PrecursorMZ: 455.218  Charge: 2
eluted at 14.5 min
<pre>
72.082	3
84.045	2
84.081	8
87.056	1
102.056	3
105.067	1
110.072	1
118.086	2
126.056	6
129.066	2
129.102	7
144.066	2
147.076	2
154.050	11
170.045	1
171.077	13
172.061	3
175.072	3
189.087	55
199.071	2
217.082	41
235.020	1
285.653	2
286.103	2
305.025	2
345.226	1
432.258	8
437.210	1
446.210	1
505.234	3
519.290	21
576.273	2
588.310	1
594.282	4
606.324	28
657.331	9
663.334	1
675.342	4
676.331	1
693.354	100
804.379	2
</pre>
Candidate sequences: {"SESSSSRAV": 0.99}
Elemental formula: C34H60N12O17 | Calculated mass: 908.4199 Da | Matched intensity: 78% | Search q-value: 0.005 | Protein: Phosphatidylinositide phosphatase SAC2 (INPP5F, Q9Y2H2) | Position in protein: 1060-1068 | Species: Homo sapiens | Observed mass: 908.421 Da | Order taken from the database: S1-E2, R7-A8
Labelled peaks:
118.086,y1
345.226,y3
432.258,y4
519.290,y5
606.324,y6
693.354,y7
217.082,b2
588.310,y6-H2O
675.342,y7-H2O
676.331,y7-NH3
804.379,y8-H2O
199.071,b2-H2O
286.103,b3-H2O
189.087,a2
446.210,p-H2O++
147.076,internal-SS-CO
175.072,internal-SS
72.082,immonium V
84.045,immonium E-H2O
102.056,immonium E

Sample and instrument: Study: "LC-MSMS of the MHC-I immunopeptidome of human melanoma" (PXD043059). The sample derives from Homo sapiens. Conditions of this sample: extract: MHC class I immunoprecipitated peptides. The analysis was done without digesting the sample with a protease. Instrument: orbitrap.